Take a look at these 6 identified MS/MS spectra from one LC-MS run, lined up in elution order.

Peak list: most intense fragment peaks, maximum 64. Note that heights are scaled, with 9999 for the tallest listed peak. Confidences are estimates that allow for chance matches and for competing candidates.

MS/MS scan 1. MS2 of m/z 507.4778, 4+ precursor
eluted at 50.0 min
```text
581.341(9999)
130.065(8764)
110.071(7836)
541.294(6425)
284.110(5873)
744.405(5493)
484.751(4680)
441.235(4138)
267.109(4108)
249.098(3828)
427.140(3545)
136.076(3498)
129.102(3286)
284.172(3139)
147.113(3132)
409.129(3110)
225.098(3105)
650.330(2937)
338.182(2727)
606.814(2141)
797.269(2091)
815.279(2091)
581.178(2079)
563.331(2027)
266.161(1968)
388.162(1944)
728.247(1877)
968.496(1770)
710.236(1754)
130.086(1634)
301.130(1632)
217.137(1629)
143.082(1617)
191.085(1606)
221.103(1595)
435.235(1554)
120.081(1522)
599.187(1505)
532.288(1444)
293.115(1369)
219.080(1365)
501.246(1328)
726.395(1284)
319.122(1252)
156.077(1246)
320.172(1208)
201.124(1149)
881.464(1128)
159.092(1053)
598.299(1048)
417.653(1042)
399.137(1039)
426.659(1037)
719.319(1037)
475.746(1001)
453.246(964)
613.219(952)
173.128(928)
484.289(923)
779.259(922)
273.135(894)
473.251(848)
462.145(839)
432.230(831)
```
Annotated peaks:
147.113  y1
284.172  y2
484.289  y4
581.341  y5
744.405  y6
881.464  y7
441.235  y7^2
968.496  y8
484.751  y8^2
541.294  y9^2
606.814  y10^2
650.330  y11^2
267.109  b2
427.140  b3
613.219  b4
728.247  b5
815.279  b6
129.102  y1-H2O
130.086  y1-NH3
266.161  y2-H2O
563.331  y5-H2O
726.395  y6-H2O
432.230  y7-H2O^2
475.746  y8-H2O^2
532.288  y9-H2O^2
598.299  y10-NH3^2
249.098  b2-H2O
409.129  b3-H2O
710.236  b5-H2O
797.269  b6-H2O
173.128  internal-LS-CO
191.085  internal-SM-CO
201.124  internal-LS
219.080  internal-SM
225.098  internal-SH
273.135  internal-HY-CO
301.130  internal-HY
320.172  internal-LSH-H2O
338.182  internal-LSH
388.162  internal-SHY
435.235  internal-PSLH
462.145  internal-C[+57.0215]WD
501.246  internal-LSHY
110.071  H immonium
136.076  Y immonium
159.092  W immonium
First choice: EHC[+57.0215]WDSMLSHYPSLHK (confident)
Bonds covered: 13 of 15 | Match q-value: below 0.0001

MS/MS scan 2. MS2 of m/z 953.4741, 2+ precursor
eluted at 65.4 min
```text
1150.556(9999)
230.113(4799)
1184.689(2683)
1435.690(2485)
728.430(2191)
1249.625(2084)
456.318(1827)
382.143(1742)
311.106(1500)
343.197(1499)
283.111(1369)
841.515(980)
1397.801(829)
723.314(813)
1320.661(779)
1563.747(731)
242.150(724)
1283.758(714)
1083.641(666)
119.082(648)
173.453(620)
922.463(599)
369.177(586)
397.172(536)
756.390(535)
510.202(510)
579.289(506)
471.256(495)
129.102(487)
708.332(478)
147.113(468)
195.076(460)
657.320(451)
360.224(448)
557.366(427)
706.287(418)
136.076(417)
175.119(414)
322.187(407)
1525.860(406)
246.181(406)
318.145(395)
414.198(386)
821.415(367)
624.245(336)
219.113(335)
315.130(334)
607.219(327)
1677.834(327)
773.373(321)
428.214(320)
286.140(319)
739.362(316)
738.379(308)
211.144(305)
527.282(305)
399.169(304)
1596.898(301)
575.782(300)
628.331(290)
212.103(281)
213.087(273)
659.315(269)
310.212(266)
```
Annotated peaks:
175.119  y1
322.187  y2
579.289  y4
708.332  y5
821.415  y6
922.463  y7
1150.556  y9
575.782  y9^2
1249.625  y10
1320.661  y11
1435.690  y12
1563.747  y13
230.113  b2
343.197  b3
471.256  b4
657.320  b6
756.390  b7
773.373  y13-H2O^2
212.103  b2-H2O
213.087  b2-NH3
738.379  b7-H2O
739.362  b7-NH3
242.150  internal-QL
286.140  internal-DAV
315.130  internal-QDA
414.198  internal-QDAV
428.214  internal-LQDA
First choice: TQLQDAVPMTLEQEFR (confident)
Bonds covered: 12 of 15 | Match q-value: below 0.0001
Apparently also in the isolation window: M[+15.9949]YAQNVTELIGNTPLVK [z=2] - y1 147.113, y2 246.181, b2 311.106, b3 382.143, y4 456.318, b4 510.202, y5 557.366, b5 624.245, b6 723.314, y7 728.430, y8 841.515, y10 1083.641, y11 1184.689, y12 1283.758, y13 1397.801, y14 1525.860, y15 1596.898

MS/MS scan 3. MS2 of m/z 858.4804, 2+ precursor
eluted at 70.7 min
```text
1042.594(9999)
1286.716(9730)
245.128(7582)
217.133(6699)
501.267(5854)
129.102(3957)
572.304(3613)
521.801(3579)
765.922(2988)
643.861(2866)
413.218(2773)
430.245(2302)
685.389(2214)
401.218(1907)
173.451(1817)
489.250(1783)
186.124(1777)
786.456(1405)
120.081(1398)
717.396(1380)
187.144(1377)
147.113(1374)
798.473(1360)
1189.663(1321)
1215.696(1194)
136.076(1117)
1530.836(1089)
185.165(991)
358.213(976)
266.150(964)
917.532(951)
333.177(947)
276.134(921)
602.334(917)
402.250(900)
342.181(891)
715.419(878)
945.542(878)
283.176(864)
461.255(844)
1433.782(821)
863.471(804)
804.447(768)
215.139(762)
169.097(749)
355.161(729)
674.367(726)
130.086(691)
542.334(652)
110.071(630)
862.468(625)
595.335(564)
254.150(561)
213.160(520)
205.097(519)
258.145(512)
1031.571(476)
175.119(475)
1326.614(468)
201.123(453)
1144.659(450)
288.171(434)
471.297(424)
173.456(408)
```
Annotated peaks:
147.113  y1
333.177  y3
501.267  y5
572.304  y6
685.389  y7
798.473  y8
945.542  y9
1042.594  y10
521.801  y10^2
1189.663  y11
595.335  y11^2
1286.716  y12
643.861  y12^2
1433.782  y13
717.396  y13^2
1530.836  y14
765.922  y14^2
186.124  b2
283.176  b3
430.245  b4
674.367  b6
1031.571  b9
1144.659  b10
1215.696  b11
129.102  y1-H2O
130.086  y1-NH3
258.145  y2-H2O
169.097  b2-NH3
266.150  b3-NH3
413.218  b4-NH3
402.250  a4
217.133  internal-PF-CO
245.128  internal-PF
342.181  internal-PFP
355.161  internal-PAGE
358.213  internal-PFI
471.297  internal-PFII
489.250  internal-PFPF
542.334  internal-PFIIA
602.334  internal-PFPFI
715.419  internal-PFPFII
120.081  F immonium
First choice: GKPFPFPFIIAPAGEK (confident)
Bonds covered: 12 of 15 | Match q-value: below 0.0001

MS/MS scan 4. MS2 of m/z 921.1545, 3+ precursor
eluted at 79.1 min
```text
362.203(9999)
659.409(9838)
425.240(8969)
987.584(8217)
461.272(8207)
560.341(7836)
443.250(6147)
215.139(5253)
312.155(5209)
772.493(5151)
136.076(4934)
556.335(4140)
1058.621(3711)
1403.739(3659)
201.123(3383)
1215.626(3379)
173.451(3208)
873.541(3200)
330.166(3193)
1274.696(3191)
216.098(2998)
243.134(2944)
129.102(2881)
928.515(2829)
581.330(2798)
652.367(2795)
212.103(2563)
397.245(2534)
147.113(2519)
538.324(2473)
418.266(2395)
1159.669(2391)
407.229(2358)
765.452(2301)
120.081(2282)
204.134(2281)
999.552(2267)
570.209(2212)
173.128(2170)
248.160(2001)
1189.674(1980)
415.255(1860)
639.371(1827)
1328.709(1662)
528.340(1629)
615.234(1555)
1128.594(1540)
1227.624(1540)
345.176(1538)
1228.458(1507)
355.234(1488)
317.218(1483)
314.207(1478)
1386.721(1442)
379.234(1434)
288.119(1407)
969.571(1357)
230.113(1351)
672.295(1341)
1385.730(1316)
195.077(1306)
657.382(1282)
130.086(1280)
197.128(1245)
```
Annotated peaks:
147.113  y1
248.160  y2
362.203  y3
461.272  y4
560.341  y5
659.409  y6
772.493  y7
873.541  y8
987.584  y9
1058.621  y10
1159.669  y11
1274.696  y12
1403.739  y13
243.134  b2
330.166  b3
443.250  b4
556.335  b5
657.382  b6
129.102  y1-H2O
130.086  y1-NH3
345.176  y3-NH3
969.571  y9-H2O
1385.730  y13-H2O
1386.721  y13-NH3
312.155  b3-H2O
425.240  b4-H2O
538.324  b5-H2O
639.371  b6-H2O
1227.624  b12-H2O
215.139  a2
415.255  a4
528.340  a5
173.128  internal-IS-CO
201.123  internal-IS
212.103  internal-TQ-H2O
216.098  internal-QS
230.113  internal-TQ
288.119  internal-DTA
314.207  internal-ISL
First choice: EISLITQSASQSIEDTANTIVVVNTK (confident)
Bonds covered: 18 of 25 | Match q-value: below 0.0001

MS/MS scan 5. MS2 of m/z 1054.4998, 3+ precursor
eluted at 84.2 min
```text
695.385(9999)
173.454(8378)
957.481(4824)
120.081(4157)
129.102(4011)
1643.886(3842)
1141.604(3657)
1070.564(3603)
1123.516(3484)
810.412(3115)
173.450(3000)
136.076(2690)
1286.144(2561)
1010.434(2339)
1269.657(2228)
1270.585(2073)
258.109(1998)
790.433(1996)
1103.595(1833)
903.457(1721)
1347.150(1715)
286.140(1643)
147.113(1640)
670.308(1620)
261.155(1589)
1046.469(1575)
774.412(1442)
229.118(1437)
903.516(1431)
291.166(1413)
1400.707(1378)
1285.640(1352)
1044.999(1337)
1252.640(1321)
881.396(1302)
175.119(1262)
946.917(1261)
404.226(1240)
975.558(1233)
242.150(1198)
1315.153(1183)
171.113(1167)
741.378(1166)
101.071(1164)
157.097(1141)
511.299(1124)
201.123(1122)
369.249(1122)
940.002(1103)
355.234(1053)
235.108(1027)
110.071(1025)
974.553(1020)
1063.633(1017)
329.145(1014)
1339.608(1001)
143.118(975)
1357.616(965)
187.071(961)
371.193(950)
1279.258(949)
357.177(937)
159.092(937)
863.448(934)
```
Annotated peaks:
147.113  y1
261.155  y2
511.299  y4
695.385  y6
810.412  y7
957.481  y8
1070.564  y9
1141.604  y10
1269.657  y11
1400.707  y12
171.113  b2
881.396  b8
1010.434  b9
1123.516  b10
1270.585  b11
1357.616  b12
946.917  b16^2
1046.469  b18^2
129.102  y1-H2O
1252.640  y11-NH3
1339.608  b12-H2O
670.308  b12-H2O^2
143.118  a2
235.108  internal-FS
258.109  internal-QE
371.193  internal-QEI
101.071  Q immonium
110.071  H immonium
120.081  F immonium
159.092  W immonium
First choice: LGWSHGDQEIFSFEQMQALFDPSHINK (confident)
Bonds covered: 16 of 26 | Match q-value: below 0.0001

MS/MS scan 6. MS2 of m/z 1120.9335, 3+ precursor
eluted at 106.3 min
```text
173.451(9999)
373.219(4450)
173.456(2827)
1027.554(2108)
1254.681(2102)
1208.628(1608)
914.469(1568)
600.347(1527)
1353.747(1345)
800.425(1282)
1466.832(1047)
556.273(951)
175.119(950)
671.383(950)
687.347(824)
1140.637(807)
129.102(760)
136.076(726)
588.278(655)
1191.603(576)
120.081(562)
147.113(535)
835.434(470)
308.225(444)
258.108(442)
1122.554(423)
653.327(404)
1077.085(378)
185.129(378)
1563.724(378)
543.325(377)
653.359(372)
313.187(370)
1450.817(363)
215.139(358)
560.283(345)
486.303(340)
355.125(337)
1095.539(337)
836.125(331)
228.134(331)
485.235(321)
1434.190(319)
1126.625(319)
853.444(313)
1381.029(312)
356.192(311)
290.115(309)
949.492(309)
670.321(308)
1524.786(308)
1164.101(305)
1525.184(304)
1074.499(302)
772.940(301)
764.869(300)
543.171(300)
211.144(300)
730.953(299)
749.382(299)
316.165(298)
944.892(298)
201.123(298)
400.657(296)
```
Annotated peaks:
175.119  y1
373.219  y3
486.303  y4
543.325  y5
600.347  y6
671.383  y7
800.425  y8
914.469  y9
1027.554  y10
1140.637  y11
1254.681  y12
1353.747  y13
1466.832  y14
1077.085  y21^2
185.129  b2
313.187  b3
556.273  b5
653.327  b6
853.444  b8
1095.539  b11
1208.628  b12
356.192  y3-NH3
749.382  b7-NH3
835.434  b8-H2O
1191.603  b12-NH3
201.123  internal-IS
211.144  internal-PI
228.134  internal-NI
258.108  internal-QE
316.165  internal-PAF
485.235  internal-LQEN
588.278  internal-PAFGTN
120.081  F immonium
First choice: ALQENPISGQGLPAFGTNVLVNILNEAGGLPTR (confident)
Bonds covered: 20 of 32 | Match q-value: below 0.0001

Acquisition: Organisms in this study: Sulfurospirillum multivorans and Sulfurospirillum cavolei NBRC 109482. Sample details: material: cells; extract: crude extract, short SDS gel cleanup. Proteins were digested with trypsin. Spectra were acquired by HCD fragmentation; the instrument was Orbitrap Fusion.